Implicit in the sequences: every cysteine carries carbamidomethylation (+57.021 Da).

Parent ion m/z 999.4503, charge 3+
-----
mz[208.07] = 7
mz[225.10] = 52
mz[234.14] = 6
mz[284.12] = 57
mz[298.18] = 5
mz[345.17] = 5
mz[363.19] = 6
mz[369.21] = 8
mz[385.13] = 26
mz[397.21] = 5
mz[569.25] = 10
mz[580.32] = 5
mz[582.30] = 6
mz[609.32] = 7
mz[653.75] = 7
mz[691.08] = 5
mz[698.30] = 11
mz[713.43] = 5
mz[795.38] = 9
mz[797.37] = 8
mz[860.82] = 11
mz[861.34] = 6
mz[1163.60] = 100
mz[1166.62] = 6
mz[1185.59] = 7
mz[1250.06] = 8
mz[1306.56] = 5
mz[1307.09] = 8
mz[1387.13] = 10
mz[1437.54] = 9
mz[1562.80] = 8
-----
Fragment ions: {"1163.60": "y11", "284.12": "internal PAD", "225.10": "b2", "385.13": "b3", "860.82": "b15²⁺", "698.30": "b6", "569.25": "b5", "795.38": "y7", "1437.54": "b12", "1250.06": "y23²⁺", "369.21": "internal PSLA", "797.37": "b7", "609.32": "y5", "653.75": "b11²⁺", "234.14": "y2", "363.19": "y3", "582.30": "y11²⁺", "298.18": "internal LPS", "397.21": "internal PADL", "345.17": "y3-H2O"}
Possible peptides:
1) SHCIAEVENDEMPADLPSLAADFVESK, carrying a sodium ion in place of a proton (+21.982 Da) at an undetermined site | strong
Species: Homo sapiens | Observed mass: 2995.329 Da

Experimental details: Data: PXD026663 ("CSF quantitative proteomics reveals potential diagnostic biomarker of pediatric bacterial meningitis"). The sample is from Homo sapiens. The sample: material: cerebrospinal fluid. Proteins were subjected to digestion with trypsin. MS/MS acquired on Q Exactive. Peaks come from MaxQuant's processed lists, in which most multiply charged fragments are given as 1+.